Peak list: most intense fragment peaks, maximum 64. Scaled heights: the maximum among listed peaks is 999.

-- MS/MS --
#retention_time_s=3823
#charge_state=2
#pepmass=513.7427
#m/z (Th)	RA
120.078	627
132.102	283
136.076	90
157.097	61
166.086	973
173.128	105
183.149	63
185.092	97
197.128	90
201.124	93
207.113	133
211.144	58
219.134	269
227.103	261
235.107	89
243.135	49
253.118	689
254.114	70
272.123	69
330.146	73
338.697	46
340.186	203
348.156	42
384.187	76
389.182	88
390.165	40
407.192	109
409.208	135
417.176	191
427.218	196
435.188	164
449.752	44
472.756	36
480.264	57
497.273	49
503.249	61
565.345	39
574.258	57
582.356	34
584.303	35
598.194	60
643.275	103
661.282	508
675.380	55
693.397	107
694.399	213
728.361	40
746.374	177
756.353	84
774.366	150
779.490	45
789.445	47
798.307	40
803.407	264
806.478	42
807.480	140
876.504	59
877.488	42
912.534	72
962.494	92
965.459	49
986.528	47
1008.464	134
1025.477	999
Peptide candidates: {"SPSYPEISF": 0.99}
Modified residues: none
Formula: C48H67N9O16
Calculated mass: 1025.4706 Da
Precursor mass error: +0.3 ppm
Cleavages seen: 6 of 8
Observed mass: 1025.471 Da
Assigned peaks: y1 at 166.09; y2 at 253.12; b2 at 185.09; b3 at 272.12; b4 at 435.19; b6 at 661.28; b7 at 774.37; y2-H2O at 235.11; b3-H2O at 254.11; b4-H2O at 417.18; b6-H2O at 643.28; b7-H2O at 756.35; a2 at 157.10; a4 at 407.19; a7 at 746.37; internal-IS-CO at 173.13; internal-IS at 201.12; internal-PE at 227.10; internal-EI at 243.14; internal-PSY-H2O at 330.15; internal-PEI at 340.19; internal-PSY at 348.16; internal-YPE at 390.17; internal-PEIS at 427.22; internal-YPEI at 503.25; F immonium at 120.08; Y immonium at 136.08

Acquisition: The origin of the sample is Homo sapiens. Sample details: strain: C1R.B*07:02; material: B-lymphoblastoid cells; genotype: transfected with HLA-B*07:02; treatment: uninfected; extract: HLA class I peptides immunopurified with W6/32 antibody; fraction: pool 2. The peptides under study were measured in the absence of a protease digestion step. Instrument: Q Exactive.